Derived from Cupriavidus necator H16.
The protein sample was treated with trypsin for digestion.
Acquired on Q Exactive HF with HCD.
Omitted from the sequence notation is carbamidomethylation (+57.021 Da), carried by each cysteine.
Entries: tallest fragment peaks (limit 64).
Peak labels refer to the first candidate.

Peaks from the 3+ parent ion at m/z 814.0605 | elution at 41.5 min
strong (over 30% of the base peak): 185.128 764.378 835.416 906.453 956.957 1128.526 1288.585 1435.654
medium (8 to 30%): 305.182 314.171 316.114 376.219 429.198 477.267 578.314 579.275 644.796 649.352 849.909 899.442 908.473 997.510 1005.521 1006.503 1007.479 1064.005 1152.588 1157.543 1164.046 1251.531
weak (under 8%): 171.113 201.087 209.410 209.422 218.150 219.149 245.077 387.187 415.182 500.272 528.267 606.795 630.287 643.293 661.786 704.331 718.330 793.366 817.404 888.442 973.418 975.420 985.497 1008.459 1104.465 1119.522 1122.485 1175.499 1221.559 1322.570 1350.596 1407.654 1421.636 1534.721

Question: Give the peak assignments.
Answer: y2 +AK = 218.15, y3 +S = 305.18, y4 +A = 376.22, y5 +T = 477.27, y6 +T = 578.31, y7 +A = 649.35, y8 +D = 764.38, y9 +A = 835.42, y10 +A = 906.45, y11 +V = 1005.52, y12 +F = 1152.59, y17^2 = 849.91, y18^2 +V = 899.44, y19^2 +D = 956.96, y21^2 +DV = 1064.01, y22^2 +E = 1128.53, y23^2 +A = 1164.05, b2 +LA = 185.13, b3 +E = 314.17, b4 +D = 429.20, b5 +V = 528.27, b6 +D = 643.29, b9 +VSR = 985.50, b11 +GD = 1157.54, b11^2 = 579.28, b12 +M = 1288.59, b12^2 = 644.80, b13 +F = 1435.65, b13^2 = 718.33, b14 +V = 1534.72, y9-H2O = 817.40, y10-H2O = 888.44, y22-H2O^2 = 1119.52, a5 = 500.27, a13 = 1407.65, internal-VA = 171.11, internal-AE = 201.09, internal-ED = 245.08, internal-AED = 316.11, internal-AEDV = 415.18

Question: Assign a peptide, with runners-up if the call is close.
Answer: LAEDVDVSRGDMFVAADATTASAK - almost certain

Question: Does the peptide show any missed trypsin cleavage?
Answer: The count is 1, after R9.

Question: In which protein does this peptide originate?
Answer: sulfate adenylyltransferase (cysN1, Q0K7F0), residues 307 to 330.

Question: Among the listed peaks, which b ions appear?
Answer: b2, b3, b4, b5, b6, b9, b11, b12, b13 and b14.